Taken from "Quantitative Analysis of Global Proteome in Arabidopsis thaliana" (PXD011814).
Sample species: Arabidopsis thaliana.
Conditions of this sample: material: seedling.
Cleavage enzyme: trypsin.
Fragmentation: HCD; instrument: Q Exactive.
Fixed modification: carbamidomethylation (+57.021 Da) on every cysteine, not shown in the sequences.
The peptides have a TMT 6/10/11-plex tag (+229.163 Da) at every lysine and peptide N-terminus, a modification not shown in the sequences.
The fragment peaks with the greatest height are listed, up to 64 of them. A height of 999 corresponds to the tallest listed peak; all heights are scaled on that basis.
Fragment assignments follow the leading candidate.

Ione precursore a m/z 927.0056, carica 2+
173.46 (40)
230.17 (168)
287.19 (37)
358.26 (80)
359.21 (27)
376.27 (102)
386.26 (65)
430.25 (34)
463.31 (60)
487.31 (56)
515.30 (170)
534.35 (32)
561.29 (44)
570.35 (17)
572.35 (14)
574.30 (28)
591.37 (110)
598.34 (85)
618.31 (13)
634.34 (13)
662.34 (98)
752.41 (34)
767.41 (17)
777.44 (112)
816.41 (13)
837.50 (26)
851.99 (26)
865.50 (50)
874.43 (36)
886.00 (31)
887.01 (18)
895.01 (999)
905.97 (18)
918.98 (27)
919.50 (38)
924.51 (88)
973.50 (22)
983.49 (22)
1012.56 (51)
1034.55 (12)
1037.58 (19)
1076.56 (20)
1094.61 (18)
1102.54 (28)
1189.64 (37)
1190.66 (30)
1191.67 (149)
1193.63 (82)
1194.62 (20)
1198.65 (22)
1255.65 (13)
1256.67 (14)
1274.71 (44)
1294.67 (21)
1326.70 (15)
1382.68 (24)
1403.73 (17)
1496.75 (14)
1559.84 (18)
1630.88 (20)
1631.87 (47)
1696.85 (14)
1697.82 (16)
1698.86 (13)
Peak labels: {"y1 +K": 376.27, "y2 +S": 463.31, "y3 +A": 534.35, "y4 +G": 591.37, "y5 +W": 777.44, "y6 +F": 924.51, "y8 +GL": 1094.61, "y9 +P": 1191.67, "b1 +G": 287.19, "b2 +V": 386.26, "b3 +E": 515.30, "b4 +M[Oxidation]": 662.34, "b6 +PG": 816.41, "b8 +LF": 1076.56, "y10-CH4SO": 1274.71, "b4-CH4SO": 598.34, "b6-CH4SO": 752.41, "b7-CH4SO": 865.50, "b8-CH4SO": 1012.56, "b11-CH4SO": 1326.70, "a2": 358.26, "a3": 487.31, "a4": 634.34, "precursor-CH4SO++": 895.01, "intact tag": 230.17}
Sequence: GVEM[Oxidation]PGLFWGASK
P(correct): 99%
Next best: none
PTMs: oxidation on M4 | Molecular formula: C80[13C]8H135N17[15N]2O22S | Bond coverage: 12 of 12 | Measured neutral mass: 1851.997 Da | Order not shown by the fragments: none